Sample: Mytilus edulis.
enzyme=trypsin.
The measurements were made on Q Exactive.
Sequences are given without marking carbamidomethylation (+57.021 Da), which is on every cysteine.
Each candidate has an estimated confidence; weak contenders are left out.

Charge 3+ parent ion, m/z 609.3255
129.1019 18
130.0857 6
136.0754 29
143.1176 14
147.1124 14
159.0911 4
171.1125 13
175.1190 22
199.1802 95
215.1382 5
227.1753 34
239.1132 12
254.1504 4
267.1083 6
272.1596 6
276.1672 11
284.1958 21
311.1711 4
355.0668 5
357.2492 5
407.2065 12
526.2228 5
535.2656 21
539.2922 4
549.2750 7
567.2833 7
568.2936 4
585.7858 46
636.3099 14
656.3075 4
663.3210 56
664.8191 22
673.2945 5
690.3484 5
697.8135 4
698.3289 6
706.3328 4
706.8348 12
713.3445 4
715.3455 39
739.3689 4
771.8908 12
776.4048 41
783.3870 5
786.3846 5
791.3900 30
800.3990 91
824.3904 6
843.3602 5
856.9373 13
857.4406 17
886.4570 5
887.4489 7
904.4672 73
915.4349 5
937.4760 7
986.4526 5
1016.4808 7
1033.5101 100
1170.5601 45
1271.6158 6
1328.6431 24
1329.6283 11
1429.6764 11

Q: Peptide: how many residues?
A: 16 residues.

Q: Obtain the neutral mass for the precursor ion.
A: Evaluating 3 × (m/z − 1.00728) gives 1824.955 Da.

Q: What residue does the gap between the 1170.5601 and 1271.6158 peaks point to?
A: They sit 101.0557 apart, and that matches threonine (T) (residue mass 101.0477).

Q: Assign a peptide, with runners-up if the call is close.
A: LLGLTGTHEQIQQMTR
Conf.: firm, 99%
Next best: none

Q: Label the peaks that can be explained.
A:
ion	m/z
y1 +R	175.1190
y2 +T	276.1672
y3 +M	407.2065
y4 +Q	535.2656
y5 +Q	663.3210
y6 +I	776.4048
y7 +Q	904.4672
y8 +E	1033.5101
y9 +H	1170.5601
y9^2	585.7858
y10 +T	1271.6158
y10^2	636.3099
y11 +G	1328.6431
y11^2	664.8191
y12 +T	1429.6764
y12^2	715.3455
y13^2 +L	771.8908
y14^2 +G	800.3990
y15^2 +L	856.9373
b2 +LL	227.1753
b3 +G	284.1958
y7-H2O	886.4570
y7-NH3	887.4489
y8-NH3	1016.4808
y11-NH3^2	656.3075
y12-H2O^2	706.3328
y12-NH3^2	706.8348
y14-H2O^2	791.3900
a2	199.1802
internal LG-CO	143.1176
internal LG	171.1125
internal LT	215.1382
internal TH	239.1132
internal GLT-H2O	254.1504
internal HE	267.1083
internal GLT	272.1596
y15^2 13C	857.4406